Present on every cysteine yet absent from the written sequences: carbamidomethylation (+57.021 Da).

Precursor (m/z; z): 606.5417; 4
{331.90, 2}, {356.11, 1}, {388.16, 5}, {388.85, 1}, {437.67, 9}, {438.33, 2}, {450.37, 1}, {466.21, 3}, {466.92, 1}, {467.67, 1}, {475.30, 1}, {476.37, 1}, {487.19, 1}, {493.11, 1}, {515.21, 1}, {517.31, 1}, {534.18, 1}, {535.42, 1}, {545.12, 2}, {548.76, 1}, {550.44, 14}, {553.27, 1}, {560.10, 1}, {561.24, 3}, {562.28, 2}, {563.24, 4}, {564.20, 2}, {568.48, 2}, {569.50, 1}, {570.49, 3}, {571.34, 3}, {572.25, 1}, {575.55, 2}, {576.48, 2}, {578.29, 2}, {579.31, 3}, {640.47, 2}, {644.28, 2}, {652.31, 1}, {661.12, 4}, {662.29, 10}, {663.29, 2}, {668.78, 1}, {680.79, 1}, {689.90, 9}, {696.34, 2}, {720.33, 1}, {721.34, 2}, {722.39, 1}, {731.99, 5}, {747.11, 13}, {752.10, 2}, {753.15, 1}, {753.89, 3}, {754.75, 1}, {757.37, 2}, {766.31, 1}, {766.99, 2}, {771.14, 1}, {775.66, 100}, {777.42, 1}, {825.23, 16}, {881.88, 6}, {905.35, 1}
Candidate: CSDEAVLVGDGLSWGRFGPWSK (0.99)
Molecular formula: C108H159N29O33S
Theoretical neutral mass: 2422.1376 Da
Cleavages seen: 7 of 21
Protein: Vitelline membrane outer layer protein 1 (VMO1, P41366)
Protein positions: 130-151
Protein's organism: Gallus gallus
Observed mass: 2422.138 Da
Order not shown by the fragments: C1-A5, D10-G11, L12-R16, F17-K22
Annotated peaks: b8++ (437.67), b5-H2O (545.12), y15+++ (550.44), b5 (563.24), y11++ (661.12), b6 (662.29), b6 isotope (663.29), y6 (721.34), y6 isotope (722.39), y13++ (747.11), b7-H2O (757.37), y14++ (775.66), y15++ (825.23)

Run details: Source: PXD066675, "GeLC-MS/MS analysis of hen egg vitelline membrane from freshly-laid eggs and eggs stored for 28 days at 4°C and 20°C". Sampled organism(s): Gallus gallus. Conditions of this sample: strain: Lohmann Tradition laying hens; material: egg vitelline membrane; time: 28 days storage; treatment: storage at 4 °C. Protease used: trypsin. MS/MS acquired on LTQ Orbitrap Velos. Fragment m/z values are accurate only to about 0.5.